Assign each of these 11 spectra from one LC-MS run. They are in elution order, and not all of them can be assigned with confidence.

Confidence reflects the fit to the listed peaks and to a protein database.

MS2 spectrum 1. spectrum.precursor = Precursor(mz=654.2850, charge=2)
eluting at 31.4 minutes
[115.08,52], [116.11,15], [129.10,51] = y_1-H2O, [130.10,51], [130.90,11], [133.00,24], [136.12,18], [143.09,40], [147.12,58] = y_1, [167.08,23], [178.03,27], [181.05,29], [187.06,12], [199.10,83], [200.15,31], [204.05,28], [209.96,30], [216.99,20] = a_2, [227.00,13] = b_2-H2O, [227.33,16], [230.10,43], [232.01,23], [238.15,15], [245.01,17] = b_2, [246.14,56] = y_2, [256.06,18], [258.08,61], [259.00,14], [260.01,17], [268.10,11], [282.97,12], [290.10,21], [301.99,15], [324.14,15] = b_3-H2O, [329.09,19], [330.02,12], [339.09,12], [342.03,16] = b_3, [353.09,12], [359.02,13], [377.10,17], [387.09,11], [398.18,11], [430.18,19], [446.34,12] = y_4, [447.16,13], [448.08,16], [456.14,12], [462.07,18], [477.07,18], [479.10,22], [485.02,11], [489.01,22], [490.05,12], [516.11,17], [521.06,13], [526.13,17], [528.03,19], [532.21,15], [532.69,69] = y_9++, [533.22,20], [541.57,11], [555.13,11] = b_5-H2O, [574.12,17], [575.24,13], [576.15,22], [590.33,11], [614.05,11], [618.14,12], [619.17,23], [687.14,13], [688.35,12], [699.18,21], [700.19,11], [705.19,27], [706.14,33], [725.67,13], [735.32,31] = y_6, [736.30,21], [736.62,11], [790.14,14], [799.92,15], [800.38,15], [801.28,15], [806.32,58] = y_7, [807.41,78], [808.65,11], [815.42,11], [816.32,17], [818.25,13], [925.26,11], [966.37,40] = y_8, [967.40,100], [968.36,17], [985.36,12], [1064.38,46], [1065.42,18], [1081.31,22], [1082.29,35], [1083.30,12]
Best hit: EDPC(cam)AC(cam)ESIVK (65%); else EDPC(cam)AC(cam)ESLVK (25%)
Mass alone cannot separate the I and L versions.

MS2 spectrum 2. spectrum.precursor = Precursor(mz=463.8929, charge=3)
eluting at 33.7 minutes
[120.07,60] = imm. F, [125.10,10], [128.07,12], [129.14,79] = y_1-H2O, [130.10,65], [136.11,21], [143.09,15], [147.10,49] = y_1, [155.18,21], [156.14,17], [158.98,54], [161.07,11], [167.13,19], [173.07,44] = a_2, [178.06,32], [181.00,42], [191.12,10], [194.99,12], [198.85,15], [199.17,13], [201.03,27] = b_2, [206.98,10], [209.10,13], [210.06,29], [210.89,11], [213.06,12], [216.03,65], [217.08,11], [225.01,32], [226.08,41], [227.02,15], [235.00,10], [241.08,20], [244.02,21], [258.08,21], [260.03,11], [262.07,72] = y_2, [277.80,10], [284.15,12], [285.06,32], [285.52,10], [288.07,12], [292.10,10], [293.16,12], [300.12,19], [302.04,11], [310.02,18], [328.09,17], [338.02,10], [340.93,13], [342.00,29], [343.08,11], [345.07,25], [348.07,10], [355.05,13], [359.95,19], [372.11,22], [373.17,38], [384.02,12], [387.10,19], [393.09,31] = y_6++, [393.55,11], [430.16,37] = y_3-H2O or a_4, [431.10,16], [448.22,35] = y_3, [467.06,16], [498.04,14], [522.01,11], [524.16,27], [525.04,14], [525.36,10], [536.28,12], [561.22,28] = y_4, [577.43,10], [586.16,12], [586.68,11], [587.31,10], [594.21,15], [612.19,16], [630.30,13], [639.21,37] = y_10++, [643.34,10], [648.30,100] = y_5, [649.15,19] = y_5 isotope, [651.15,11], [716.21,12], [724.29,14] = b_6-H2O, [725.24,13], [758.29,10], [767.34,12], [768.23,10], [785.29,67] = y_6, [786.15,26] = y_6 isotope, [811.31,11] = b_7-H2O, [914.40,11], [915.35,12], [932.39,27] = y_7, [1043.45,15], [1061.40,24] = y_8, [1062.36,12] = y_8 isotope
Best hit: LSQEFHSLE(cam)DK (75%); else something else (25%)

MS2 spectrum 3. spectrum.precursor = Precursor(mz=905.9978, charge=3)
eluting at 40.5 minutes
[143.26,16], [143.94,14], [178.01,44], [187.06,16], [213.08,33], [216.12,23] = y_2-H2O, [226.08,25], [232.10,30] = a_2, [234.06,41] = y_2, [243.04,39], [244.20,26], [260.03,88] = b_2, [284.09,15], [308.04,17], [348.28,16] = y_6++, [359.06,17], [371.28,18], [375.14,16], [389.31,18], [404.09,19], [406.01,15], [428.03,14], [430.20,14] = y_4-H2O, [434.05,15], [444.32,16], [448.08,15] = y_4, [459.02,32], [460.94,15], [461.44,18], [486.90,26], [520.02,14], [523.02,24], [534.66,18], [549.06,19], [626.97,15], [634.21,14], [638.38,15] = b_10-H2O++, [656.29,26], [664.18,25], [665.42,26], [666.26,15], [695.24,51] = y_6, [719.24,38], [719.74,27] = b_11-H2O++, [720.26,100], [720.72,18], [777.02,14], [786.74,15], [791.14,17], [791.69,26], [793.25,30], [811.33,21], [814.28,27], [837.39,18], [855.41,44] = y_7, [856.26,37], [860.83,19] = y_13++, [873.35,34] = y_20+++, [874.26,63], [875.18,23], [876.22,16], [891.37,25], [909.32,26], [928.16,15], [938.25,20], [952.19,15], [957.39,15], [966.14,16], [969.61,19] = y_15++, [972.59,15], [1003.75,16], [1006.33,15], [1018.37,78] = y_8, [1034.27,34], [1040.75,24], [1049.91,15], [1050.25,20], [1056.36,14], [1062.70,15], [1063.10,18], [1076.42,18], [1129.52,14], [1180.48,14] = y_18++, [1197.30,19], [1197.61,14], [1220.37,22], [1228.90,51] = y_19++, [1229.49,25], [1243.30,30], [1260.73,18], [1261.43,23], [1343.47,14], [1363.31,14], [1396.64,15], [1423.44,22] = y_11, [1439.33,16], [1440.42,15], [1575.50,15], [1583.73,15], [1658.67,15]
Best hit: VC(cam)PDFC(cam)C(cam)GHC(cam)YNQYC(cam)C(cam)SDVSK (99%)
Monoisotopic mass: 2714.9739 Da
Bonds covered: 11 of 20

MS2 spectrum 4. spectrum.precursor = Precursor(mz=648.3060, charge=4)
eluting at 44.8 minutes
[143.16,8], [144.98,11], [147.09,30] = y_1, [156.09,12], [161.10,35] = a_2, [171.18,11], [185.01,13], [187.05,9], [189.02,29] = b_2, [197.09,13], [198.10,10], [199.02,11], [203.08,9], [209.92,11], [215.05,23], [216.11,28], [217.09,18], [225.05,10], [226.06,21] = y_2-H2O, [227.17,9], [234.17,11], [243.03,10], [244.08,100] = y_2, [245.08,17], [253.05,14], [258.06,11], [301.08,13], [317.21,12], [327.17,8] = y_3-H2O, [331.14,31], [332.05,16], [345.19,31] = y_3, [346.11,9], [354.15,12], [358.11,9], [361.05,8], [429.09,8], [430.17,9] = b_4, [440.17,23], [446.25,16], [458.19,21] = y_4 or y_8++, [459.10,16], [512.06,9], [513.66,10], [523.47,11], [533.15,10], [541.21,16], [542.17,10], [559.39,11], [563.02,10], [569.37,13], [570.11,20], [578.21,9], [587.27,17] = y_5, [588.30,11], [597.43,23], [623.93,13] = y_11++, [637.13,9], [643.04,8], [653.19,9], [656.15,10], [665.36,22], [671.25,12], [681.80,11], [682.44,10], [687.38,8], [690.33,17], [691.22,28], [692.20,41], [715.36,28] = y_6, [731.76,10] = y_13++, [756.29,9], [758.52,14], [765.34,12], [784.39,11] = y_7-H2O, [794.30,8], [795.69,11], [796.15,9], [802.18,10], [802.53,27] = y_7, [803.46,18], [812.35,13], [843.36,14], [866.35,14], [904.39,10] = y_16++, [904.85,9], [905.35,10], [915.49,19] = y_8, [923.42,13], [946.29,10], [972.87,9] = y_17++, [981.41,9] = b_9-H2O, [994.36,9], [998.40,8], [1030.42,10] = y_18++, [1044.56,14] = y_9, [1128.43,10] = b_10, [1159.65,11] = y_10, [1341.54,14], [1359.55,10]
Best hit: TSQLTDHSEETN(deam)SDELSKELTPK (95%)
Monoisotopic mass: 2589.1930 Da
Bonds covered: 16 of 22

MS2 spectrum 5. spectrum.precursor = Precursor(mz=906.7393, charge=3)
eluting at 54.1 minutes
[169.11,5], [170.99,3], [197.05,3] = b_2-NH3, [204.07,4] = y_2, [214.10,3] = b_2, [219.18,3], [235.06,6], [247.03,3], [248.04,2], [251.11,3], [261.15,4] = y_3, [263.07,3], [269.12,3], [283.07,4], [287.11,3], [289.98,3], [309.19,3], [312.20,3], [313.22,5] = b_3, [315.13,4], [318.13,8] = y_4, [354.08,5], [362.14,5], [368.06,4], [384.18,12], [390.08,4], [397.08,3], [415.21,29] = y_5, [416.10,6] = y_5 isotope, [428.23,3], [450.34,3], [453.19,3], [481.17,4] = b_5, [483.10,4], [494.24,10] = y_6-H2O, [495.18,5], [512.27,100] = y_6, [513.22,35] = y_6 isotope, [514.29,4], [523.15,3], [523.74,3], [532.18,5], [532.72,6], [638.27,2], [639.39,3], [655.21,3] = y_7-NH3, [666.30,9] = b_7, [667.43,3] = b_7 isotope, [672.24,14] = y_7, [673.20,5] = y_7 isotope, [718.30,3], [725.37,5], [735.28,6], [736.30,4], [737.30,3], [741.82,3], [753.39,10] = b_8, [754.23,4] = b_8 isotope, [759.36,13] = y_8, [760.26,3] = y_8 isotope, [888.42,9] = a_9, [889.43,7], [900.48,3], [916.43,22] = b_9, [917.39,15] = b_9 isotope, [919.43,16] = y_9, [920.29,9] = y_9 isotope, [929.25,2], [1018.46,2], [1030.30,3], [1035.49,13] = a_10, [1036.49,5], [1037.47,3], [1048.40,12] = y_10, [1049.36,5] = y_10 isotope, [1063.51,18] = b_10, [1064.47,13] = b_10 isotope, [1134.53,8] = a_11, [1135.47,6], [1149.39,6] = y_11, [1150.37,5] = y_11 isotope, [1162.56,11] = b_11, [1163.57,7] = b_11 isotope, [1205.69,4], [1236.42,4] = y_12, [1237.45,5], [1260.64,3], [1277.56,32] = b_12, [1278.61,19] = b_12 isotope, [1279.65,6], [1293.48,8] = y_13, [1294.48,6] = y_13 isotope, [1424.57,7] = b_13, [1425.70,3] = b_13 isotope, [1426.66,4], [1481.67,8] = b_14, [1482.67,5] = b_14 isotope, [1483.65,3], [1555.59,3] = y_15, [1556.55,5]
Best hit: GRVPAGQSYFVDFGSTEC(cam)SC(cam)PPGGGK with an M+1 precursor (75%); else GRVPAGQ(deam)SYFVDFGSTEC(cam)SC(cam)PPGGGK (10%); else something else (15%)
The 1 Da shift has two readings: isotope or deamidation.

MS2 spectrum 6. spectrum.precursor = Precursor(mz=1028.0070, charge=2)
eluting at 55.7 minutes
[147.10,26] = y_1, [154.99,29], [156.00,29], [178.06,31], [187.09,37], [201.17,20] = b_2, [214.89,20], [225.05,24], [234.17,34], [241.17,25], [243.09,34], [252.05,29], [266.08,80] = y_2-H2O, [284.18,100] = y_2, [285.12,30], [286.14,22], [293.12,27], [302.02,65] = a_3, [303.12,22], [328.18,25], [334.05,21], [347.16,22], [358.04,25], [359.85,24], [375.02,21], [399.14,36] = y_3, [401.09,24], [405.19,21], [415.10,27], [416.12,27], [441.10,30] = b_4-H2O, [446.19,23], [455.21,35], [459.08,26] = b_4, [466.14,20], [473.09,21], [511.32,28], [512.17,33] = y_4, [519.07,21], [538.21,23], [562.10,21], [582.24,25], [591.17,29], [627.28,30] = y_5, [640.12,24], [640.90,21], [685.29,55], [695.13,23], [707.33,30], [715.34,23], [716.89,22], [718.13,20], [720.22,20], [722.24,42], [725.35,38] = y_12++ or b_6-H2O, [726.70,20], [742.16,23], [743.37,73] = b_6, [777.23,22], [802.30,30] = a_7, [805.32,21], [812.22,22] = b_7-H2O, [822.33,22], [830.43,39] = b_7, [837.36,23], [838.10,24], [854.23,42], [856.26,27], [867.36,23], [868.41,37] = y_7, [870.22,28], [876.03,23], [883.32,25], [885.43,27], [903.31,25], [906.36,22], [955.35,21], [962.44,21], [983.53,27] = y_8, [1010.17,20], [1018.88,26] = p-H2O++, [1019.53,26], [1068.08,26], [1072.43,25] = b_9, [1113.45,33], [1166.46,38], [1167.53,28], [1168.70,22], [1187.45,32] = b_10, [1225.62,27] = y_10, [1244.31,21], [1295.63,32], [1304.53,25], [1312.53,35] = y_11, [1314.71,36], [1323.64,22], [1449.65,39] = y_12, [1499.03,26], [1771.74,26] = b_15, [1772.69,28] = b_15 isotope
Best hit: LSQ(deam)EFHSLEDKLDLDHK (95%)
Monoisotopic mass: 2053.9956 Da
Bonds covered: 12 of 16

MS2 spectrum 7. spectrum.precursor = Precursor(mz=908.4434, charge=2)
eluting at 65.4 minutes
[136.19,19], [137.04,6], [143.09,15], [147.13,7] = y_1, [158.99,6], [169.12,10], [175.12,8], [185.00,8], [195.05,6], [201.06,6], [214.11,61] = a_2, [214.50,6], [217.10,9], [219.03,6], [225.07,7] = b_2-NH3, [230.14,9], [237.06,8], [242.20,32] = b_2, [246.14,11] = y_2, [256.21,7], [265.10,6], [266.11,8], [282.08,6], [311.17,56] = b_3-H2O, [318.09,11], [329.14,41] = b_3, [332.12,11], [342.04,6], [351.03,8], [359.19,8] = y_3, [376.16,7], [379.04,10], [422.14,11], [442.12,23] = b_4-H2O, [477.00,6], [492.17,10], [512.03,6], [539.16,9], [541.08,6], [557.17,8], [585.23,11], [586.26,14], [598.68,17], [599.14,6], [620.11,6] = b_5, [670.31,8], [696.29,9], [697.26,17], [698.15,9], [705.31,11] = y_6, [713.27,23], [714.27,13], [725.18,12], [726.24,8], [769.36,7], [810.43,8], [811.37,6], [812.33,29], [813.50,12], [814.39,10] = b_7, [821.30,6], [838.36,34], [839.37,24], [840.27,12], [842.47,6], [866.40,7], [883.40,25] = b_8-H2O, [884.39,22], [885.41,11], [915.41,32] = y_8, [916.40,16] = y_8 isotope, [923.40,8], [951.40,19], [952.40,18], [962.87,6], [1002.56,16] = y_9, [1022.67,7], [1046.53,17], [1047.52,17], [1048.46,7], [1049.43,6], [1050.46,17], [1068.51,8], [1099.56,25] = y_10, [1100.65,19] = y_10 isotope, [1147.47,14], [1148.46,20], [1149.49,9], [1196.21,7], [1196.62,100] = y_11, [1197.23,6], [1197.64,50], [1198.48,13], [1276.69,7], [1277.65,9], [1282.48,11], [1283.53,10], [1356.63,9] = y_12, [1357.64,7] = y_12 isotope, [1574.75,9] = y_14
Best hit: (cam)-ALSMC(cam)PPSPLGC(cam)ELVK (70%); else something else (30%)

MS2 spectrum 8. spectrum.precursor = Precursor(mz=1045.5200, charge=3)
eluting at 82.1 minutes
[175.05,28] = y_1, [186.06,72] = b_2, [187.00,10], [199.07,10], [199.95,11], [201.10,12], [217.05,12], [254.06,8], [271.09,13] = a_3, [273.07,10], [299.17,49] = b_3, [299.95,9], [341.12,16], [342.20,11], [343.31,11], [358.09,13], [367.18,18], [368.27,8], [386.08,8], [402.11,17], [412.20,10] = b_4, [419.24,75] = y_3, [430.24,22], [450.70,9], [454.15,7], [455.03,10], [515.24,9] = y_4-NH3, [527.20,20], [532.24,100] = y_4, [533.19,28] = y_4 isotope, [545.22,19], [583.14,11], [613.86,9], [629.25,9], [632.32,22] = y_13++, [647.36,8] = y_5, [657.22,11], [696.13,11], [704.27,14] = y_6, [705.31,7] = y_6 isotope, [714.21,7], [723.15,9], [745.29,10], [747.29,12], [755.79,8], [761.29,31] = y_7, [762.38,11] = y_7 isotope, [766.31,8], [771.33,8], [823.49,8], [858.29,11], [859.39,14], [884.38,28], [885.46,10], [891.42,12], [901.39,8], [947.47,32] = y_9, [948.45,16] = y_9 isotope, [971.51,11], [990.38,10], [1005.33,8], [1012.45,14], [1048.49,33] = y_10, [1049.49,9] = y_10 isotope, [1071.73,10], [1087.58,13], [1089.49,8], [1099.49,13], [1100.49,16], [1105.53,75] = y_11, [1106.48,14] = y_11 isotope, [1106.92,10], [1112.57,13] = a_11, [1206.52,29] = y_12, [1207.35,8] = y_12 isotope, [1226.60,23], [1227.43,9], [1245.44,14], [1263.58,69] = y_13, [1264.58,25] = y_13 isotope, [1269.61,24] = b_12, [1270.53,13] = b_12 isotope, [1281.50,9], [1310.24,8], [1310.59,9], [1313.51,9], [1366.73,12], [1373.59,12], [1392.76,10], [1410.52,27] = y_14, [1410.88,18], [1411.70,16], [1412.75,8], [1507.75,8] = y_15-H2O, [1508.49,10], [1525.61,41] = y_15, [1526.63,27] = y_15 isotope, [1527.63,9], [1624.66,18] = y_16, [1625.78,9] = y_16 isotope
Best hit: ANLLSPFGKN(deam)PELQVDFGTGTGEGGDIPFR (80%); else something else (20%)

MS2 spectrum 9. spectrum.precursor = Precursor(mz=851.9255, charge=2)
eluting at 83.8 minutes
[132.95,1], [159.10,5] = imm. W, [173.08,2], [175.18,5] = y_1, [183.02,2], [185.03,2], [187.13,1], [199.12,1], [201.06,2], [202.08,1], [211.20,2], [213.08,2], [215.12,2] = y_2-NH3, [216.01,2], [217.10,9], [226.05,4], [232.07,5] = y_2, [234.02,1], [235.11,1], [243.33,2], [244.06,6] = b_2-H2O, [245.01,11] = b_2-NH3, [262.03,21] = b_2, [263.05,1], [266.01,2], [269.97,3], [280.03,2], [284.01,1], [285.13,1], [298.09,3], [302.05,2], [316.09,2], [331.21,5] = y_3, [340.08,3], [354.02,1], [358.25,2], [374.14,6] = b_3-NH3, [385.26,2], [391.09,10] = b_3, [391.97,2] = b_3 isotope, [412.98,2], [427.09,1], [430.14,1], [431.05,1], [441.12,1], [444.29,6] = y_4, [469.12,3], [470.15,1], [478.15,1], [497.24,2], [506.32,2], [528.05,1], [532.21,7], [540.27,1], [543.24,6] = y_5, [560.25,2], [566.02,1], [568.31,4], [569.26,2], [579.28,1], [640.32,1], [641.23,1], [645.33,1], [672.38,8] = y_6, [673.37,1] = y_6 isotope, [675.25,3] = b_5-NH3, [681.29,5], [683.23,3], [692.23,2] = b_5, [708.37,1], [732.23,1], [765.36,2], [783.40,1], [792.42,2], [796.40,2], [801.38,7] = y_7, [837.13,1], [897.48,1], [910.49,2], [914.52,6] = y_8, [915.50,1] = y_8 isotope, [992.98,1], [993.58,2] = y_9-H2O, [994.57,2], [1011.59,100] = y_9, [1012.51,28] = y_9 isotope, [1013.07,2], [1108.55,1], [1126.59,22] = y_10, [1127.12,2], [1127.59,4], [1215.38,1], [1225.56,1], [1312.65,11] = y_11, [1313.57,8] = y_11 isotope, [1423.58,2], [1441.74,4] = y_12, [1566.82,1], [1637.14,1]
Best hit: FNEWDPLEEVIVGR (99%)
Monoisotopic mass: 1701.8362 Da
Bonds covered: 12 of 13

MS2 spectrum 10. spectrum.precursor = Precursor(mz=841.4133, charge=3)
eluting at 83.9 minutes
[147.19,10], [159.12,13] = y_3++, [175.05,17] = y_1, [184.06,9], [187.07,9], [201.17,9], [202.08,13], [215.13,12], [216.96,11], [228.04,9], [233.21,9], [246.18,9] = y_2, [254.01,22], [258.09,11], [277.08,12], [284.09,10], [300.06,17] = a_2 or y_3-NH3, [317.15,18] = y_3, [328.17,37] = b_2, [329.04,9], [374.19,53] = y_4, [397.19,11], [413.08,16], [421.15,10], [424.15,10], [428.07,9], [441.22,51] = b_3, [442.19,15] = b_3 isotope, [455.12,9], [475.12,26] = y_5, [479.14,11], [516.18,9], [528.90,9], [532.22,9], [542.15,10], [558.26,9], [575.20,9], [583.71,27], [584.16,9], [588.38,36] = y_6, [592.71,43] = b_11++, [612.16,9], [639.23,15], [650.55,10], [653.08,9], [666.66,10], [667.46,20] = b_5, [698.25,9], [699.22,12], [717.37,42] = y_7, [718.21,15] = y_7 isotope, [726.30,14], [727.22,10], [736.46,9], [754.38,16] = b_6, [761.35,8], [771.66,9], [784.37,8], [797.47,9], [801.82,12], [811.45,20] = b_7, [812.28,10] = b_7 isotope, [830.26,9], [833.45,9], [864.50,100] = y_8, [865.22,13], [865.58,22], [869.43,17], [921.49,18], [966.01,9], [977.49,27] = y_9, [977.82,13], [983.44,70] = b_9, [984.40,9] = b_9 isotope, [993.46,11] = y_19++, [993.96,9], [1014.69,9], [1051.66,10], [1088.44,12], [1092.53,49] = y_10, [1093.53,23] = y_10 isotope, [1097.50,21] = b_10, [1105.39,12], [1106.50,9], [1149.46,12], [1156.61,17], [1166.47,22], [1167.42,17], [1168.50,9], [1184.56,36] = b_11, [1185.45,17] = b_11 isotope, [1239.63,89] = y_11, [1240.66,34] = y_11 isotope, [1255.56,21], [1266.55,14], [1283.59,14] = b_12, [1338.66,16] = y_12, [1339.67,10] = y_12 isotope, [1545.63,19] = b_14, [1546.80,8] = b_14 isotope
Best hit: (cam)-NRIPESGGDNSVFDIFELTGAAR (35%); else (cam)-NRLPESGGDNSVFDIFELTGAAR (35%); else something else (30%)
Mass alone cannot separate the I and L versions.

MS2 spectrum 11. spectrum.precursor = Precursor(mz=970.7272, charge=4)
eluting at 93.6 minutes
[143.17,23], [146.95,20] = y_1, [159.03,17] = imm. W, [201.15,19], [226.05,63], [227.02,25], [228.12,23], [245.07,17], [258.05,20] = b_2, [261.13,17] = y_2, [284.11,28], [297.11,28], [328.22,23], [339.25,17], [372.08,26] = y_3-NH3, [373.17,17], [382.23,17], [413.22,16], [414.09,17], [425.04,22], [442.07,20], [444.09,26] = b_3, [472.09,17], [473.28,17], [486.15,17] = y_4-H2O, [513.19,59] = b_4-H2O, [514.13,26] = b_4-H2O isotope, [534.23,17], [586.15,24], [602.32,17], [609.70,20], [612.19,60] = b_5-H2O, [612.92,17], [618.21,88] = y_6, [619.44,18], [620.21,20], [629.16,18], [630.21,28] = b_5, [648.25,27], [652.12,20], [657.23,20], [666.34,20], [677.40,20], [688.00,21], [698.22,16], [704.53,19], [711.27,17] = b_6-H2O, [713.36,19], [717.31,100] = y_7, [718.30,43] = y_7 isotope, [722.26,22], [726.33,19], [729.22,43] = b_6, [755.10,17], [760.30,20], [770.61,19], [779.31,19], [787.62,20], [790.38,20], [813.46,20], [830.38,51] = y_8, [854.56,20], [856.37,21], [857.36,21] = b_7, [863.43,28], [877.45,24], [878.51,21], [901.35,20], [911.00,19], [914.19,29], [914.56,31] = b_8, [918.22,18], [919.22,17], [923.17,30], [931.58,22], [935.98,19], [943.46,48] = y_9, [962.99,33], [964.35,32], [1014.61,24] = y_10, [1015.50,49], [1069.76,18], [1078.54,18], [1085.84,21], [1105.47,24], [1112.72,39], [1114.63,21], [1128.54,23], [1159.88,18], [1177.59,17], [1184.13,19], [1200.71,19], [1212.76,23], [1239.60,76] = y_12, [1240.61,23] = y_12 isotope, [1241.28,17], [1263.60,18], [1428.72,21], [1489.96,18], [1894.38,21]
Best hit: (cam)-LSWSVVQGPFDSFVVQYQDTDGQPQALLVGGDQNK (65%); else something else (35%)

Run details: The enzyme used for digestion was trypsin. Fragmentation was done with HCD. Expect fragment mass errors of up to 0.5 m/z.